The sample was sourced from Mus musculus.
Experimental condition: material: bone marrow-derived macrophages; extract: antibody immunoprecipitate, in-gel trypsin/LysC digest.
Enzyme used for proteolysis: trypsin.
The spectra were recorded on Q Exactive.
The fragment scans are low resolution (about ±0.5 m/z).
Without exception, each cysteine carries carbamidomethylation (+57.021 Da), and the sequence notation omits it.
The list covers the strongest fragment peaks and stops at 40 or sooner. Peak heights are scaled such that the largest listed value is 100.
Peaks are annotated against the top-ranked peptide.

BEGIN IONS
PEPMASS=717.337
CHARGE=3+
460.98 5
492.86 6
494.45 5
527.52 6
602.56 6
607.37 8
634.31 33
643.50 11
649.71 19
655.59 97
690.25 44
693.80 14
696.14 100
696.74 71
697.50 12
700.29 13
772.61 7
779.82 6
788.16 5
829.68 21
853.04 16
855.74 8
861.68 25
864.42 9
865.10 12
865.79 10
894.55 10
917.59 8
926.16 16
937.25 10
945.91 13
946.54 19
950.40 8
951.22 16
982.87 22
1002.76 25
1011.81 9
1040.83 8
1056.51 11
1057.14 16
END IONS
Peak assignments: no assignments
Likeliest peptide: no reliable match
Measured neutral mass: 2148.989 Da